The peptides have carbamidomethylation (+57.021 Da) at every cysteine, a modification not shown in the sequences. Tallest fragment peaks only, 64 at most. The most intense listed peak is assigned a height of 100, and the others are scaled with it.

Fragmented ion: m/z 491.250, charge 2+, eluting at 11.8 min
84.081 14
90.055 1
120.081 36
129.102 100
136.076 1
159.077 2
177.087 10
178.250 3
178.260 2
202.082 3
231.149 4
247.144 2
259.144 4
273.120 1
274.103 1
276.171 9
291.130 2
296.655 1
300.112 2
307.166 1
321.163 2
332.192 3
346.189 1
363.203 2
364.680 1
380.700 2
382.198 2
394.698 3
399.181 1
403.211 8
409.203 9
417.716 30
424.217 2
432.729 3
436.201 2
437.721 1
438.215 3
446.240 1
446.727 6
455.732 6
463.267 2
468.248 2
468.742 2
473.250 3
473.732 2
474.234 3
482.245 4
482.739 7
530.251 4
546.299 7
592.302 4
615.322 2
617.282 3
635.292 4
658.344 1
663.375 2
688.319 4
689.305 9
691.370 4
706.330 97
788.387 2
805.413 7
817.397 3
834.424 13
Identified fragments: immonium K-NH3 84.081, y1 90.055, immonium F 120.081, y2-H2O 159.077, y2 177.087, internal NS 202.082, b2-NH3 259.144, y3-H2O 273.120, y3-NH3 274.103, b2 276.171, y3 291.130, b4 2+ 296.655, b5 2+ 346.189, b6-NH3 2+ 394.698, b6 2+ 403.211, y7-NH3 2+ 409.203, y7 2+ 417.716, b3 436.201, b7-H2O 2+ 437.721, b7-NH3 2+ 438.215, b7 2+ 446.727, prec-H2O 2+ 482.245, prec-NH3 2+ 482.739, internal CRVN 530.251, y5 546.299, b4 592.302, a5 663.375, y6-H2O 688.319, y6-NH3 689.305, b5 691.370, y6 706.330, b6-NH3 788.387, b6 805.413, y7-NH3 817.397, y7 834.424
Putative peptide: FKCRVNSA
Confidence: 0.99
Modifications: only the fixed ones | Theoretical neutral mass: 980.4862 Da | Explained intensity: 66% | Order taken from the database: none

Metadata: Origin (species): Homo sapiens. Experimental condition: material: cell lysate affinity pull-down; extract: anti-HA pull-down. Digestion enzyme: Glu-C. Data were collected with HCD fragmentation on Orbitrap Fusion Lumos.